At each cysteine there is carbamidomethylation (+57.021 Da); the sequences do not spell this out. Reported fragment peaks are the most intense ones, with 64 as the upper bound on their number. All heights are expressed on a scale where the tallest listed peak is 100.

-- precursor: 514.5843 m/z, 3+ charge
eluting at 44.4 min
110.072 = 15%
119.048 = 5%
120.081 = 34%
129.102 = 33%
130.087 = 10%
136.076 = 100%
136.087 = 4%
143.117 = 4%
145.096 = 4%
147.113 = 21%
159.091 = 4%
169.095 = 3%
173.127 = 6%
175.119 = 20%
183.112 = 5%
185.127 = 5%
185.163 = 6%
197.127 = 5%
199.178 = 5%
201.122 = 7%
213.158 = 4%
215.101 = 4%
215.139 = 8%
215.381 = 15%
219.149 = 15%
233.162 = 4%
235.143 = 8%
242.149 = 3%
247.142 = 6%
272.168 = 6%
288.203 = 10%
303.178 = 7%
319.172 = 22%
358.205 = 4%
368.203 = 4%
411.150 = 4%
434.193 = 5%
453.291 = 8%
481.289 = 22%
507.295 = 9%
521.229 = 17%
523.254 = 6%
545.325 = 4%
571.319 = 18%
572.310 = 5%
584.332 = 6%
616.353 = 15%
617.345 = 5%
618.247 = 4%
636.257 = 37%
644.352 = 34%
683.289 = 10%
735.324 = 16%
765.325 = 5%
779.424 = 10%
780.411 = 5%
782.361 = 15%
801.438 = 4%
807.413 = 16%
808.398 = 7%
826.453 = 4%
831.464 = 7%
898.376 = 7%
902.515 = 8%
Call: RGPGLYYVDSDGSR
How sure: secure, 99%
Formula: C66H100N20O23
Theoretical neutral mass: 1540.7270 Da
Matched intensity: 44%
Bonds covered: 9 of 13
Neutral mass: 1540.731 Da
Residues whose order the peaks leave open: R1-G4, G12-S13
Ions assigned:
110.072 = 15% <?>
119.048 = 5% <?>
120.081 = 34% <?>
129.102 = 33% <?>
130.087 = 10% <?>
136.076 = 100% <imm Y>
136.087 = 4% <?>
143.117 = 4% <?>
145.096 = 4% <?>
147.113 = 21% <?>
159.091 = 4% <?>
169.095 = 3% <?>
173.127 = 6% <?>
175.119 = 20% <y1>
183.112 = 5% <?>
185.127 = 5% <?>
185.163 = 6% <?>
197.127 = 5% <?>
199.178 = 5% <?>
201.122 = 7% <?>
213.158 = 4% <?>
215.101 = 4% <internal-VD>
215.139 = 8% <?>
215.381 = 15% <?>
219.149 = 15% <?>
233.162 = 4% <?>
235.143 = 8% <?>
242.149 = 3% <?>
247.142 = 6% <?>
272.168 = 6% <?>
288.203 = 10% <?>
303.178 = 7% <?>
319.172 = 22% <y3>
358.205 = 4% <?>
368.203 = 4% <b4>
411.150 = 4% <?>
434.193 = 5% <y4>
453.291 = 8% <a5>
481.289 = 22% <b5>
507.295 = 9% <?>
521.229 = 17% <y5>
523.254 = 6% <?>
545.325 = 4% <?>
571.319 = 18% <?>
572.310 = 5% <?>
584.332 = 6% <?>
616.353 = 15% <a6>
617.345 = 5% <?>
618.247 = 4% <y6-H2O>
636.257 = 37% <y6>
644.352 = 34% <b6>
683.289 = 10% <?>
735.324 = 16% <y7>
765.325 = 5% <?>
779.424 = 10% <?>
780.411 = 5% <?>
782.361 = 15% <?>
801.438 = 4% <?>
807.413 = 16% <b7>
808.398 = 7% <?>
826.453 = 4% <?>
831.464 = 7% <?>
898.376 = 7% <?>
902.515 = 8% <?>

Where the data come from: Peptides were generated by digestion with trypsin. Fragment spectra were generated by HCD and measured on Q Exactive HF-X.